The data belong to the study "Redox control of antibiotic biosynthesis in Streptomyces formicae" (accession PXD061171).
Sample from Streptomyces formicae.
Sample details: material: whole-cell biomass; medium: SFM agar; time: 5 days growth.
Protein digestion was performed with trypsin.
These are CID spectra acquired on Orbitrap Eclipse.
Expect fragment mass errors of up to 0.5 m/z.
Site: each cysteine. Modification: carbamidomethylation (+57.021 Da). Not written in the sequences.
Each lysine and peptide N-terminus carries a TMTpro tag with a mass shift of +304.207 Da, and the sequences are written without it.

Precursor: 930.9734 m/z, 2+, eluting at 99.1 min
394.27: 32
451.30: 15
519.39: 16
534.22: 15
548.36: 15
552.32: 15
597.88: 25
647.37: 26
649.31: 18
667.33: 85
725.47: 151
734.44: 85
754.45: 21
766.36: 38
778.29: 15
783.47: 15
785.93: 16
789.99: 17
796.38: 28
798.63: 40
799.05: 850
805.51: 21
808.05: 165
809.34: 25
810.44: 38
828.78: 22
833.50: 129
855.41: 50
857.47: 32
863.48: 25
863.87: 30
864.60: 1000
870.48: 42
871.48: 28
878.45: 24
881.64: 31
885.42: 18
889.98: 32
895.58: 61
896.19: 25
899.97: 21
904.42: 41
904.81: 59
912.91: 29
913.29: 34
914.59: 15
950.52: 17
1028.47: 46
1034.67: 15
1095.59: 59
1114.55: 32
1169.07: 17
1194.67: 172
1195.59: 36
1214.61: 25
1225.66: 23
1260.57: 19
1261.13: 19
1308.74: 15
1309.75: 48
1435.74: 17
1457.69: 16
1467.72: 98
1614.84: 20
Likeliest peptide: VDGAWVYVDGTFID - high, 99%
Molecular formula: C81[13C]7H126N16[15N]2O26
Mass error: +3.0 ppm
Share of listed intensity explained: 20%
Bond coverage: 7 of 13
From protein: UPF0225 protein KY5_1532c (KY5_1532c, A0A291Q457)
Position in protein: 129-142
Observed mass: 1859.932 Da
Fragment ions:
1194.67	b8
833.50	b5
1467.72	b11
667.33	y6
1095.59	b7
1309.75	b9
1028.47	y9
766.36	y7
1195.59	b8 13C
394.27	y3
647.37	b4
1214.61	y10
805.51	a5
1614.84	b12
552.32	y5
548.36	a3